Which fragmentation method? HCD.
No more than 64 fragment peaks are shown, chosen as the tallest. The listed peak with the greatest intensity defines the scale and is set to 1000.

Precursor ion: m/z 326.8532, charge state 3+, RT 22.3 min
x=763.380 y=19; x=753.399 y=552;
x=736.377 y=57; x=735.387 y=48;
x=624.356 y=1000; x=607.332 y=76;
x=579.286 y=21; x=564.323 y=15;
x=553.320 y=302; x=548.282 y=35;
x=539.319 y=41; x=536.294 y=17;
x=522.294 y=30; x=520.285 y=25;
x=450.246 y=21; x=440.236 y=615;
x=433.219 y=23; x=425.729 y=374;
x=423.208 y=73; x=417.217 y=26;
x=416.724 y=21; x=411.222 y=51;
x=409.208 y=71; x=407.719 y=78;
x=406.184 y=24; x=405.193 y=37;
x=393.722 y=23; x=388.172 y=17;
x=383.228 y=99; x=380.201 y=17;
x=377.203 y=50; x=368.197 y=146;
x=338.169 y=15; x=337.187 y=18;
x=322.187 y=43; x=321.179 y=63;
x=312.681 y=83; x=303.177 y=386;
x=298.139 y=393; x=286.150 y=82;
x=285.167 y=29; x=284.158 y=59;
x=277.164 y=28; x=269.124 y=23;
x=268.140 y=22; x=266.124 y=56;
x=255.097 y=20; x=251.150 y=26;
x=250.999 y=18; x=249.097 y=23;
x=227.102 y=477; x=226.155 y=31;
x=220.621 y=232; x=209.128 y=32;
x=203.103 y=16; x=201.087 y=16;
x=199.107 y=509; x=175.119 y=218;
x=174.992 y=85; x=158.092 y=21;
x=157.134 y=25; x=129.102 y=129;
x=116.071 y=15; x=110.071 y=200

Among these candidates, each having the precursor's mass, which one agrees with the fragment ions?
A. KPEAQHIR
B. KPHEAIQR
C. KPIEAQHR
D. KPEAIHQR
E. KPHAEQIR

D = KPEAIHQR.

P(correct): 0.99
Fragment matches:
y1	175.119
y2	303.177
y3	440.236
y3(2+)	220.621
y4	553.320
y4(2+)	277.164
y5	624.356
y5(2+)	312.681
y6	753.399
y6(2+)	377.203
y7(2+)	425.729
y7(3+)	284.158
b2	226.155
b5	539.319
y1-17	158.092
y2-18	285.167
y2-17	286.150
y3-17	423.208
y4-17	536.294
y5-17	607.332
y6-18	735.387
y6-17	736.377
y6-18(2+)	368.197
y7-18(2+)	416.724
y7-17(2+)	417.217
b2-17	209.128
b3-18	337.187
b3-17	338.169
b4-17	409.208
b5-17	522.294
precursor-17(3+)	321.179
internal PE-28	199.107
internal EA	201.087
internal PE	227.102
internal IH	251.150
internal HQ	266.124
internal PEA	298.139
internal AIH	322.187
internal PEAI	411.222
internal AIHQ	450.246
internal PEAIH	548.282
H immonium	110.071